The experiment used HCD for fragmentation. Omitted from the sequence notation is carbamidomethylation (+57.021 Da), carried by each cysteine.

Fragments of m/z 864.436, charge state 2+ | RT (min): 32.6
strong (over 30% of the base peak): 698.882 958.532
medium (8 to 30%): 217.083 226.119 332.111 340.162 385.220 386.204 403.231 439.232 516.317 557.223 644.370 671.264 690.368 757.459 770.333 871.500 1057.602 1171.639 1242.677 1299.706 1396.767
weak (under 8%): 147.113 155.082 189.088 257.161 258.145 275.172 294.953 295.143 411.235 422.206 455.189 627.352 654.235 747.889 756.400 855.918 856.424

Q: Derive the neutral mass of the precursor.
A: The calculation (m/z − 1.00728) × 2 returns 1726.857 Da.

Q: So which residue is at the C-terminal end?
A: K, that is, lysine.

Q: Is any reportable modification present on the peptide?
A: No.

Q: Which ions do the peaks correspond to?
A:
y_1 +K 147.113
y_2 +Q 275.172
y_3 +Q 403.231
y_4 +L 516.317
y_5 +Q 644.370
y_6 +I 757.459
y_7 +N 871.500
y_8 +S 958.532
y_9 +V 1057.602
y_10 +N 1171.639
y_11 +A 1242.677
y_12 +G 1299.706
y_13 +P 1396.767
y_13^2+ 698.882
y_14^2+ +D 756.400
b_2 +SE 217.083
b_3 +D 332.111
b_6 +PGA 557.223
b_7 +N 671.264
b_8 +V 770.333
y_2-H2O 257.161
y_2-NH3 258.145
y_3-H2O 385.220
y_3-NH3 386.204
y_5-NH3 627.352
y_13-NH3^2+ 690.368
y_14-NH3^2+ 747.889
b_7-NH3 654.235
a_2 189.088
precursor-NH3^2+ 855.918
int. PG 155.082
int. PGA 226.119
int. PGAN 340.162
int. PGANV 439.232
precursor-NH3^2+ iso1 856.424

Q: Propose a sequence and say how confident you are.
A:
1) SEDPGANVSNIQLQQK, almost certain, 99%

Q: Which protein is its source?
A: Coiled-coil domain-containing protein 91 (CCDC91, Q7Z6B0), residues 122 to 137.

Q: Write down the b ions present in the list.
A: b2, b3, b6, b7 and b8.

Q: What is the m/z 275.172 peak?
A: The annotation at m/z 275.172 is y_2, which stands for the last 2 residues (QK), charge 1+.

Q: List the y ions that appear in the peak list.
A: y1, y2, y3, y4, y5, y6, y7, y8, y9, y10, y11, y12, y13 and y14.